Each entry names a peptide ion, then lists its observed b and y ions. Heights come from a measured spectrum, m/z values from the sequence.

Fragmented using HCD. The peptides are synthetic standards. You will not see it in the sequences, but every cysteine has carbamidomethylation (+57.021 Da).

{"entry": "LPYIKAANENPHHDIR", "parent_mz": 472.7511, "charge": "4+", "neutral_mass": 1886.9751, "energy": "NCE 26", "mz": [444.73,592.30,288.20,559.95,701.35,637.31,467.90,505.60,270.65,540.29,757.89,387.70,601.79,211.14,374.21,403.23,566.27,774.40,534.27,175.12,839.43,339.18,509.25,677.35,571.96], "intensity": [100.00,69.38,32.81,29.61,15.75,14.86,9.19,6.49,6.41,6.38,6.25,5.93,4.40,4.04,3.77,3.15,3.02,3.00,2.54,2.43,1.85,1.41,0.89,0.83,0.78], "label": ["y7²⁺","y15³⁺","y2","y14³⁺","y12²⁺","y11²⁺","y12³⁺","y13³⁺","y4²⁺","y4","y13²⁺","y6²⁺","y10²⁺","b2","b3","y3","y9²⁺","y6","b14³⁺","y1","y14²⁺","y5²⁺","y8²⁺","y5","b15³⁺"]}

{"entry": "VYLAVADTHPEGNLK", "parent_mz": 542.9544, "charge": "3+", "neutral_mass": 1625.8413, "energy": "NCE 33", "mz": [682.86,657.36,590.80,263.14,626.32,541.27,147.11,448.24,627.31,260.20,1081.53,598.80,1010.49,794.42,505.75,895.46,376.22,534.28,732.39,431.26,216.13,329.18,447.26,1180.60,397.71,560.30], "intensity": [100.00,99.46,97.22,93.02,82.96,65.87,65.82,34.77,29.00,28.10,27.59,22.81,21.52,18.98,16.69,16.16,16.13,14.38,14.28,13.87,10.33,8.12,7.57,7.34,7.04,6.69], "label": ["y13²⁺","y6","y11²⁺","b2","y12²⁺","y10²⁺","y1","y8²⁺","b12²⁺","y2","y10","b11²⁺","y9","y7","y9²⁺","y8","b3","b10²⁺","b7","y4","y4²⁺","y6²⁺","b4","y11","y7²⁺","y5"]}

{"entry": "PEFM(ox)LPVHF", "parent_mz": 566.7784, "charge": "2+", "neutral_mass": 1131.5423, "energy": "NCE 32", "mz": [303.15,227.10,499.27,906.45,634.29,830.41,521.21,1035.50,612.35,374.17,759.39,484.24,731.34,402.21,453.73,166.09,380.20,967.47], "intensity": [100.00,78.32,70.46,50.59,45.41,39.16,31.47,30.08,28.20,23.29,20.86,18.93,12.03,5.70,3.94,2.46,1.82,1.35], "label": ["y2","b2","y4","y7","b5","b7","b4","y8","y5","b3","y6","b8²⁺","b6","y3","y7²⁺","y1","y6²⁺","b8"]}

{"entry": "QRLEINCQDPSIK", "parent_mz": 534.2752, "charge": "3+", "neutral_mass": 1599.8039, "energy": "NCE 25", "mz": [444.28,527.29,640.38,559.31,847.40,687.37,754.42,457.73,377.71,424.20,147.11,481.22,961.44,264.15,579.27,914.45,260.20,320.69,285.17,347.23,521.76,537.77,398.25,222.64,1157.54,344.19,736.88,727.86,1074.52], "intensity": [100.00,72.46,58.15,57.57,45.12,44.38,40.33,29.64,26.76,26.05,22.09,17.82,17.49,9.31,8.80,5.92,5.66,5.55,5.26,5.03,3.85,3.78,3.63,3.62,2.37,2.05,1.73,1.15,0.98], "label": ["y4","b4","b5","y5","y7","y6","b6","b7²⁺","b6²⁺","y7²⁺","y1","y8²⁺","y8","b4²⁺","b9²⁺","b7","y2","b5²⁺","b2","y3","b8²⁺","y9²⁺","b3","y4²⁺","b9","y6²⁺","y12²⁺","b12²⁺","y9"]}

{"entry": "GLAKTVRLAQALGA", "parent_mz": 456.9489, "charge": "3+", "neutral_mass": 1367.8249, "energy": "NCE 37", "mz": [147.08,519.82,171.11,726.46,910.58,1038.64,555.34,242.15,455.80,1109.68,363.73,471.29,420.28,370.24,260.16], "intensity": [100.00,50.59,45.97,18.38,16.11,15.62,15.25,14.64,13.87,11.74,11.23,5.36,4.27,3.65,3.01], "label": ["y2","b10²⁺","b2","b7","b9","b10","b11²⁺","b3","b9²⁺","b11","b7²⁺","b5","b8²⁺","b4","y3"]}

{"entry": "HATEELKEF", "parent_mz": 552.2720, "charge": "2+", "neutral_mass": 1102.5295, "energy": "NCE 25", "mz": [469.73,681.32,809.42,209.10,895.44,568.24,966.48,423.22,536.31,295.13,405.21,166.09,794.39,439.19,310.15,665.35], "intensity": [100.00,59.67,40.67,36.47,30.37,22.41,16.35,12.45,9.76,8.98,7.45,6.38,4.82,4.70,4.10,2.33], "label": ["b8²⁺","b6","b7","b2","y7","b5","y8","y3","y4","y2","b7²⁺","y1","y6","b4","b3","y5"]}

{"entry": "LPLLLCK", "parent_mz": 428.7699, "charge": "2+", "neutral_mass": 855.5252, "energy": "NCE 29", "mz": [372.23,646.40,743.45,533.31,211.14,420.23,307.14,324.23,147.11,437.31,323.70,267.16], "intensity": [100.00,26.98,26.66,20.04,14.18,9.91,7.93,5.47,3.45,2.27,1.01,0.79], "label": ["y6²⁺","y5","y6","y4","b2","y3","y2","b3","y1","b4","y5²⁺","y4²⁺"]}

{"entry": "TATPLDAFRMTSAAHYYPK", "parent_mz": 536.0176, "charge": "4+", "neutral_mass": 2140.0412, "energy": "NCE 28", "mz": [623.31,173.09,656.99,829.39,244.17,885.94,590.96,274.14,553.26,771.88,389.70,570.29,514.92,147.11,407.23,934.46,354.18,778.39,468.73,736.36,707.35,936.46,519.26,491.24], "intensity": [100.00,40.48,36.57,32.25,20.63,19.53,15.83,9.50,8.63,8.20,7.62,7.55,6.62,5.98,5.81,5.18,5.12,4.53,4.18,3.71,3.08,3.01,1.49,1.13], "label": ["y16³⁺","b2","y17³⁺","y14²⁺","y2","y15²⁺","y15³⁺","b3","y14³⁺","y13²⁺","y6²⁺","y4","y13³⁺","y1","y3","y16²⁺","y5²⁺","y6","y8²⁺","y12²⁺","y5","y8","y9²⁺","y12³⁺"]}

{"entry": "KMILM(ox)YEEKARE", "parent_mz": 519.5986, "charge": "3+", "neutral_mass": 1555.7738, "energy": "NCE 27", "mz": [714.85,649.33,592.78,632.34,536.24,148.06,375.20,633.35,924.44,503.29,761.38,316.67,925.45,317.18,486.31,462.72,260.14,252.15,373.23,1071.48,304.16,1184.56,381.19,463.23], "intensity": [100.00,71.78,36.55,17.22,12.74,12.40,10.89,9.17,9.00,8.62,7.83,7.43,7.14,6.41,6.35,5.31,4.26,3.81,3.74,2.57,2.23,2.03,1.71,1.68], "label": ["y11²⁺","y10²⁺","y9²⁺","y5","y8²⁺","y1","y3","b5","y7","y4","y6","y5²⁺","b7","b5²⁺","b4","y7²⁺","b2","y4²⁺","b3","y8","y2","y9","y6²⁺","b7²⁺"]}